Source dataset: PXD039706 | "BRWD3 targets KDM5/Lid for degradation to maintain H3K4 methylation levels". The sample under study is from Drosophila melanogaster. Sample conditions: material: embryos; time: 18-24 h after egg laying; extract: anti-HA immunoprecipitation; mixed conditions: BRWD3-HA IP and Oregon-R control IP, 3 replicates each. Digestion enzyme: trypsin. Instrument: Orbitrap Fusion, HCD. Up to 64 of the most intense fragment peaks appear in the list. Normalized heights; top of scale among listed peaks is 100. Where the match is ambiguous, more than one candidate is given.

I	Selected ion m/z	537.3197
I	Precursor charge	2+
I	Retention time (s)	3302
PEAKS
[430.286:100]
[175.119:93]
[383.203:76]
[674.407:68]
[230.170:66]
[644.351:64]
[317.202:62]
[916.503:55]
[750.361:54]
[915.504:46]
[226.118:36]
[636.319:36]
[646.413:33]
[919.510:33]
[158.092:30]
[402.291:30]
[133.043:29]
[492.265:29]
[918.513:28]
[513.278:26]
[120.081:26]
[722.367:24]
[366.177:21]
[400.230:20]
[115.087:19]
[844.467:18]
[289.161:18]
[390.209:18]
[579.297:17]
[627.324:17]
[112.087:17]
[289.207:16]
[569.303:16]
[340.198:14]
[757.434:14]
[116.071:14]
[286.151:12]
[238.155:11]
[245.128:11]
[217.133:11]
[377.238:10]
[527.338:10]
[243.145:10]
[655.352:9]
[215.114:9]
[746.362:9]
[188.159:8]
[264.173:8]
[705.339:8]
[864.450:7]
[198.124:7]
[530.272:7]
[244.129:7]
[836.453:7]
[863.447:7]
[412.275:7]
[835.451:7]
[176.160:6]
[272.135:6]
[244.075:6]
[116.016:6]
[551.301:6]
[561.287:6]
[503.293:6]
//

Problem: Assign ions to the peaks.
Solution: 430.286 b2; 175.119 y1; 383.203 y3-NH3; 674.407 b4; 230.170 cleaved tag; 644.351 y5; 317.202 b1; 226.118 int(PQ); 646.413 a4; 158.092 y1-NH3; 402.291 a2; 120.081 F immonium; 400.230 y3; 627.324 y5-NH3; 112.087 R-NH3 immonium; 289.207 a1; 757.434 y6; 286.151 y2-NH3; 245.128 int(PF); 217.133 int(PF-CO); 527.338 b3; 198.124 int(PQ-CO); 530.272 y4-NH3; 412.275 b2-H2O

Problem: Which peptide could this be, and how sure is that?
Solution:
1) (tmt)-SIPFPQR, strong

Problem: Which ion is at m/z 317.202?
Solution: What appears at m/z 317.202 is b1, namely the first residue (S), charge 1+.

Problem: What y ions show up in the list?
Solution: y1, y3, y5 and y6.

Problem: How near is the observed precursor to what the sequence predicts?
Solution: Error +1.5 ppm vs. calculated m/z 537.3189.